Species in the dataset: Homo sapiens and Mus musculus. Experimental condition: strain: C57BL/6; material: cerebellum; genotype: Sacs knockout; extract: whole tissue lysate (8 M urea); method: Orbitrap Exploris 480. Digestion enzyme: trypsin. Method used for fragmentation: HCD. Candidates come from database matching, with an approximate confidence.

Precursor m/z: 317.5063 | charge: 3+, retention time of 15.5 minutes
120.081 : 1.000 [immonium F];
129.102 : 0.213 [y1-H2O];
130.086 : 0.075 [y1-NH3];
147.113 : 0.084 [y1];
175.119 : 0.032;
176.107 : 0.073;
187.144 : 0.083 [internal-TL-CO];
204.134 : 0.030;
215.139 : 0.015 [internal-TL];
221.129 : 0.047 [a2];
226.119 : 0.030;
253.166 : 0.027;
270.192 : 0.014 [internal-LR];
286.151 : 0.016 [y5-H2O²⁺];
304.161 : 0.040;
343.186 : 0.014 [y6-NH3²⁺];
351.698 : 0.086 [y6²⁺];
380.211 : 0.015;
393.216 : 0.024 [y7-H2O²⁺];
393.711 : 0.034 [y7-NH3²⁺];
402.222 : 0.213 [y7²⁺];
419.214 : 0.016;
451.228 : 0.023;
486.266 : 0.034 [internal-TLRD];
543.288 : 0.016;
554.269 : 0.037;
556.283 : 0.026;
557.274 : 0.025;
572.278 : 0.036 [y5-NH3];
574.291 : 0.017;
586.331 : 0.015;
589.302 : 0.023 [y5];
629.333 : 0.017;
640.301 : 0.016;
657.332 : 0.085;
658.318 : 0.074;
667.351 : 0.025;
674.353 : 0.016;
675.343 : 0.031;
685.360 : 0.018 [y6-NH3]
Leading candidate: FTLRDGNK
Assignment confidence: almost certain, 98%
Mods: none | Molecular formula: C41H67N13O13 | Theoretical neutral mass: 949.4981 Da | Matched intensity: 75% | Backbone bonds with an ion: 4 of 7 | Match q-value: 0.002 | Taxon: Mus musculus | Observed mass: 949.497 Da | Stretches of unproven order: R4-N7